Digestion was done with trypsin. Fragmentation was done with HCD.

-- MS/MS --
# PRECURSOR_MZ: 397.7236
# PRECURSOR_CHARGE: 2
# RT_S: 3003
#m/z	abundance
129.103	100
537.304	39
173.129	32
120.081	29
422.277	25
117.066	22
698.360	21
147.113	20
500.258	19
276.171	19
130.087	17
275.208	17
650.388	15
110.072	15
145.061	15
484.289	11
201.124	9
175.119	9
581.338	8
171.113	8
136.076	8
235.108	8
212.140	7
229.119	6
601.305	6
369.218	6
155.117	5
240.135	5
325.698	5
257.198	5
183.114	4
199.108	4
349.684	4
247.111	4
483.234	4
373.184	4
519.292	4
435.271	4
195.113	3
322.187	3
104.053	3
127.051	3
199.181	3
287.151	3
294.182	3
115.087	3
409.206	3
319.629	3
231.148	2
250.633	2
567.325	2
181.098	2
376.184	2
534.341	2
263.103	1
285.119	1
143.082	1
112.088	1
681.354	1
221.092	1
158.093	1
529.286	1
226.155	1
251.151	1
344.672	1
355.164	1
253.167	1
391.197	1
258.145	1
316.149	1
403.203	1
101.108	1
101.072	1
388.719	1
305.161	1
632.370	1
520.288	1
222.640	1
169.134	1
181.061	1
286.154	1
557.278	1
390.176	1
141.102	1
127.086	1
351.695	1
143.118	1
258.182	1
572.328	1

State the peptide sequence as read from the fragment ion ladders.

The precursor ion at m/z 397.7236 carries charge 2+, so its neutral mass is 793.433 Da.

The y-ion series, read from the C-terminus, with a start of 19.018 (water plus a proton):
y1 147.113: +128.095 = K
y2 275.208: +128.095 = K
y3 422.277: +147.069 = F
y4 537.304: +115.027 = D
y5 650.388: +113.084 = L/I
Spacing between the final y ion and MH+: 144.05 = a gap that could be G + S

b ladder (N-terminus first), start = proton (1.007):
b2 145.061: +144.054 = a gap that could be G + S
b3 258.145: +113.084 = L/I

Sequence with mass gaps: {144.054}LDFKK. Any L could be I.

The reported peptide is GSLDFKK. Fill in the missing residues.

Gap 144.054 -> GS (144.053)
Whole peptide: calculated 793.433 Da, measured 793.433.

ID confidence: very high, 99%
What each peak is:
129.103: y1-18
537.304: y4
120.081: F immonium
422.277: y3
117.066: a2
147.113: y1
130.087: y1-17
275.208: y2
650.388: y5
145.061: b2
369.218: y6^2
240.135: b3-18
325.698: y5^2
257.198: y2-18
519.292: y4-18
127.051: b2-18
376.184: LDF internal
355.164: b4-18
391.197: DFK internal
258.145: b3
316.149: SLD internal
101.108: K immonium
388.719: parent-18^2
258.182: y2-17